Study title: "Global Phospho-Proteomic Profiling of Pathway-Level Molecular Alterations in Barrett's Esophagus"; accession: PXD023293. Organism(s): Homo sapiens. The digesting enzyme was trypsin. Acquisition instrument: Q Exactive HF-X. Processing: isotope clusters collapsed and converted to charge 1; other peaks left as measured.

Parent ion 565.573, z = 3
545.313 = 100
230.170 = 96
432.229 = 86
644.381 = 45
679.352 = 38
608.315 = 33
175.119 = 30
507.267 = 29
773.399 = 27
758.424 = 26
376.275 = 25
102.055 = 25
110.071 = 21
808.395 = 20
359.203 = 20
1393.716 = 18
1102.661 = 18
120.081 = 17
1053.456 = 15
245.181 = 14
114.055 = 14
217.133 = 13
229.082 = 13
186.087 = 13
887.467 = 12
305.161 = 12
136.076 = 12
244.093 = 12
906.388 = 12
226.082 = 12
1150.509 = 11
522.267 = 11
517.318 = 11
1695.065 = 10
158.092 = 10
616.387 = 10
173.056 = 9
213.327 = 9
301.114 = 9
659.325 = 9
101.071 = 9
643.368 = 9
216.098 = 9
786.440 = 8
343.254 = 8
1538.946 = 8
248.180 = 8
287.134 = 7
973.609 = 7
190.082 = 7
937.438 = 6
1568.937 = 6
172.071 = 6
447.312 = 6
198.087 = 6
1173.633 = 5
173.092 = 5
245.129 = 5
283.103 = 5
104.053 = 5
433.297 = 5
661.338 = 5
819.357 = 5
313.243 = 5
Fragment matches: 101.071 [imm. Q], 104.053 [imm. M], 110.071 [imm. H], 114.055 [b1], 120.081 [imm. F], 136.076 [imm. Y], 158.092 [y1-NH3], 175.119 [y1], 229.082 [b2], 359.203 [y3], 522.267 [y4], 659.325 [y5], 819.357 [y6], 906.388 [y7], 1053.456 [y8], 1150.509 [y9]
Candidate: [Acetyl]-ADGQMPFSC[Carbamidomethyl]HYPSR
Chance of being right: 99%
Modifications: acetylation on the N-terminus and carbamidomethylation on C9; Cleavages seen: 10 of 13; Species: Homo sapiens; Precursor neutral mass: 1693.697 Da; Order taken from the database: G3-M5, P12-S13